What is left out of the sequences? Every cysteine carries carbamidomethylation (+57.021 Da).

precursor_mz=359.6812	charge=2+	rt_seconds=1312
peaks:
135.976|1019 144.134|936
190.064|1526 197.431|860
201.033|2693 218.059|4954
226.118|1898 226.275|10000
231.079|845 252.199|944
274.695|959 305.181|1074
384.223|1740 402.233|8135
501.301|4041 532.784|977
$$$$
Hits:
- GCVPGTK [98%]
PTMs: only the fixed ones
Chemical formula: C29H51N9O10S
Calculated mass: 717.3480 Da
Share of listed intensity explained: 50%
Bond coverage: 3 of 6
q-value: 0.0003
Identified fragments:
y4: 402.233
b2: 218.059
y5: 501.301
y4-H2O: 384.223
a2: 190.064
y3: 305.181

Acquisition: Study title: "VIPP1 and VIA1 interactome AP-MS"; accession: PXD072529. The study covers Synechocystis sp. PCC 6803 and Chlamydomonas reinhardtii. Recorded for this sample: extract: co-immunoprecipitation eluate, in-gel trypsin digest. Proteins were proteolysed with trypsin. Precursor fragmentation: HCD.